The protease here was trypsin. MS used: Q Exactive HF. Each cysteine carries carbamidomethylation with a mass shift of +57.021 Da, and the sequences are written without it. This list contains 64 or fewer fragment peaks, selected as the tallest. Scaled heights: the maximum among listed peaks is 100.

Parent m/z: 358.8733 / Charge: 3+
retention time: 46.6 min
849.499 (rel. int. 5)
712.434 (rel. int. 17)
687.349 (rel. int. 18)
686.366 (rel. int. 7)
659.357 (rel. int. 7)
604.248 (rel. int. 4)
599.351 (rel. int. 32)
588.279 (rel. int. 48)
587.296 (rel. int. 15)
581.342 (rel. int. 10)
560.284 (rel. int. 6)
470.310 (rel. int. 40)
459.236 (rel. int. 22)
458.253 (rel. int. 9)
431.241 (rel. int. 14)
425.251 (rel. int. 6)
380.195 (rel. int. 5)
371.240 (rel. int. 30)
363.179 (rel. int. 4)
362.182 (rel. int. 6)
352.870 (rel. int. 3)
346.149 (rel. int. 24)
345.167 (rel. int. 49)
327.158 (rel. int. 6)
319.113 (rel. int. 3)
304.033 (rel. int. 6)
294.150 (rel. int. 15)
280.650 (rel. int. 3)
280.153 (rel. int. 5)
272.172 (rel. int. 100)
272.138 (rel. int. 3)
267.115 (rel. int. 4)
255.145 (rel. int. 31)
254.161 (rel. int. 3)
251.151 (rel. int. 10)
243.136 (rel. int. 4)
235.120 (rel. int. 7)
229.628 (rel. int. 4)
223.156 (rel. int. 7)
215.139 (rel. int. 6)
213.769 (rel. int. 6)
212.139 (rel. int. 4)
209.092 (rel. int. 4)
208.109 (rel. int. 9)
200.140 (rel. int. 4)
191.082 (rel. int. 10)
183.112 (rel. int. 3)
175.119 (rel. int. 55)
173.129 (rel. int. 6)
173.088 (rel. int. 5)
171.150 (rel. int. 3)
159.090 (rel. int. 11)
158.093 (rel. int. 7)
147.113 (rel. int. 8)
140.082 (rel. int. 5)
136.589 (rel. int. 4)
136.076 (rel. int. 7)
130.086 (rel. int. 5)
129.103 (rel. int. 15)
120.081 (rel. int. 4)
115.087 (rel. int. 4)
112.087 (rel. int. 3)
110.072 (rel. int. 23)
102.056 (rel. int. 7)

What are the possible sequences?
QPHLEVVPR, probability 99%

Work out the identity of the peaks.
imm E 102.056
imm H 110.072
imm R-NH3 112.087
y2(2+) 136.589
y1-NH3 158.093
b3-H2O(2+) 173.088
y1 175.119
b2-H2O 208.109
b2-NH3 209.092
int(LE-CO) 215.139
int(HL-CO) 223.156
b4-H2O(2+) 229.628
int(PH) 235.120
int(LE) 243.136
int(HL) 251.151
y2-H2O 254.161
y2-NH3 255.145
y2 272.172
b5-H2O(2+) 294.150
b3-H2O 345.167
b3-NH3 346.149
precursor-H2O(3+) 352.870
int(HLE-H2O) 362.182
b3 363.179
y3 371.240
int(HLE) 380.195
y7(2+) 425.251
b4-H2O 458.253
b4-NH3 459.236
y4 470.310
y5-H2O 581.342
b5-H2O 587.296
b5-NH3 588.279
y5 599.351
b6-H2O 686.366
b6-NH3 687.349
y6 712.434
y7 849.499

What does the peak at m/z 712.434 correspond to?
m/z: 712.434 | Ion: y6 | Description: the last 6 residues (LEVVPR), charge 1+

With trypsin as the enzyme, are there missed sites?
Count: 0.

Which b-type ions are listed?
b3.

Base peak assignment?
The peak at m/z 272.172 is the ion y2, which here means the last 2 residues (PR), charge 1+.